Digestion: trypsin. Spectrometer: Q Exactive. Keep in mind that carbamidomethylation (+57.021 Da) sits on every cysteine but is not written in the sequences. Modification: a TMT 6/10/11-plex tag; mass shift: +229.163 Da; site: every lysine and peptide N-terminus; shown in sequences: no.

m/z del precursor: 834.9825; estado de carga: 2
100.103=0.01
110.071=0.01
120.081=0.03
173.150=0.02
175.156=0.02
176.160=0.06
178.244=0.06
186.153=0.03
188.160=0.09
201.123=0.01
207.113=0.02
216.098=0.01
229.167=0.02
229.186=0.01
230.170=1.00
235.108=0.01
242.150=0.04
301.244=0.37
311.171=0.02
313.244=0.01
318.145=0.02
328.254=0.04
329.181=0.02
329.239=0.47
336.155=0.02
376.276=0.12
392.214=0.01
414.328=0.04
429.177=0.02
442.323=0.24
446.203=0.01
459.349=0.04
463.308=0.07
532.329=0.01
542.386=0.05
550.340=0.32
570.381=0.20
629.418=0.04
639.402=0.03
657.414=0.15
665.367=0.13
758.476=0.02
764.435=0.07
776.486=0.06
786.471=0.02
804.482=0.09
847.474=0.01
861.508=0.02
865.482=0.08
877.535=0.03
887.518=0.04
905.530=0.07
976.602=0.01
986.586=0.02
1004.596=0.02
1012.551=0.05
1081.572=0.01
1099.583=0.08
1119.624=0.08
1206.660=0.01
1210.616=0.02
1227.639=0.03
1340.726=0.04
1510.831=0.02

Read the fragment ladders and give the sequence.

A neutral mass of 1667.950 Da follows from the precursor at m/z 834.9825 with charge 2+.

The y series is read from the C-terminus and starts from water plus a proton (19.018):
y1 376.276: +357.258 = K(+229.16)
y2 463.308: +87.032 = S
y3 550.340: +87.032 = S
y4 665.367: +115.027 = D
y5 764.435: +99.068 = V
y6 865.482: +101.047 = T
y7 1012.551: +147.069 = F
y8 1099.583: +87.032 = S
y9 1227.639: +128.056 = Q
y10 1340.726: +113.087 = L/I
Between the last y ion and the whole peptide (MH+): 328.23 = V with the terminal +229.16

For the b series, read from the N-terminus and start from a proton (1.007):
b1 329.239: +328.232 = V with the terminal +229.16
b2 442.323: +113.084 = L/I
b3 570.381: +128.058 = Q
b4 657.414: +87.033 = S
b5 804.482: +147.068 = F
b6 905.530: +101.048 = T
b7 1004.596: +99.066 = V
b8 1119.624: +115.028 = D
b9 1206.660: +87.036 = S
What is left from the last b ion to MH+ less water: 444.29 = possibly K(+229.16) + S

Matched peptide: VLQSFTVDSSK. Calculated mass: 1667.950 Da. These steps cannot tell L from I.

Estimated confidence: secure
Identified fragments:
376.276,y1 +K
463.308,y2 +S
550.340,y3 +S
665.367,y4 +D
764.435,y5 +V
865.482,y6 +T
1012.551,y7 +F
1099.583,y8 +S
1227.639,y9 +Q
1340.726,y10 +L
329.239,b1 +V
442.323,b2 +L
570.381,b3 +Q
657.414,b4 +S
804.482,b5 +F
905.530,b6 +T
1004.596,b7 +V
1119.624,b8 +D
1206.660,b9 +S
532.329,y3-H2O
847.474,y6-H2O
1081.572,y8-H2O
1210.616,y9-NH3
639.402,b4-H2O
786.471,b5-H2O
887.518,b6-H2O
986.586,b7-H2O
301.244,a1
414.328,a2
542.386,a3
629.418,a4
776.486,a5
877.535,a6
976.602,a7
201.123,int TV
207.113,int SF-CO
216.098,int QS
235.108,int SF
242.150,int LQ
311.171,int LQS-H2O
318.145,int SFT-H2O
329.181,int LQS
336.155,int SFT
120.081,immonium F
230.170,intact tag